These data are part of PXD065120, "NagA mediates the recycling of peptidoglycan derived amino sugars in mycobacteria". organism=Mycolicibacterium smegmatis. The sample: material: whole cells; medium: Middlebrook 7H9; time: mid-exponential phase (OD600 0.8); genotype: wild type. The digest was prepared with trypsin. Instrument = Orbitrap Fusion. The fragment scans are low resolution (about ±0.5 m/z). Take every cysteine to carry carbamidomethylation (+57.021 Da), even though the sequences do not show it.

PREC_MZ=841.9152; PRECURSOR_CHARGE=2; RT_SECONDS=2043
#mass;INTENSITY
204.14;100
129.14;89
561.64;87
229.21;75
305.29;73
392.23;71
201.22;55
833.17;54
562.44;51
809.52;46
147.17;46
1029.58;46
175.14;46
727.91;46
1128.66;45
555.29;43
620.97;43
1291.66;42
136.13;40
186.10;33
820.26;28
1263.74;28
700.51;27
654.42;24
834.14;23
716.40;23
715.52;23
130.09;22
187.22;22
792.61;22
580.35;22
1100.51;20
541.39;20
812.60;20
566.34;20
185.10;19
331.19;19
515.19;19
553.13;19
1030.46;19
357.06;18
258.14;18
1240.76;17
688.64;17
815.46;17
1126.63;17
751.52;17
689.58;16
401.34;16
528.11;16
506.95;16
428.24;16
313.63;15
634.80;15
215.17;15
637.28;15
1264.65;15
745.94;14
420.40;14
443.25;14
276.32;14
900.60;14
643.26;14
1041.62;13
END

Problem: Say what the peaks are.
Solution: 147.17 -> y1, 204.14 -> y2, 305.29 -> y3, 392.23 -> y4, 555.29 -> y5, 654.42 -> y6, 1240.76 -> y11, 620.97 -> y11²⁺, 727.91 -> y13²⁺, 792.61 -> y14²⁺, 229.21 -> b2, 443.25 -> b4, 401.34 -> b7²⁺, 900.60 -> b8, 1029.58 -> b9, 1128.66 -> b10, 1291.66 -> b11, 129.14 -> y1-H2O, 186.10 -> y2-H2O, 201.22 -> a2, 833.17 -> p-H2O²⁺, 136.13 -> immonium Y, 1030.46 -> b9 isotope

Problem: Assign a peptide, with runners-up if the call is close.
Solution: VEVDSDRVEVYSTGK
Certainty: secure, 99%

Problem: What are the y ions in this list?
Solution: y1, y2, y3, y4, y5, y6, y11, y13 and y14.

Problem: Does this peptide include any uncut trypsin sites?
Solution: Yes, 1: after R7.

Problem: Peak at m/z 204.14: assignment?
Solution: mz=204.14; ion=y2; description=the last 2 residues (GK), charge 1+

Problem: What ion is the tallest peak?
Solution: m/z 204.14 is due to y2, that is, the last 2 residues (GK), charge 1+.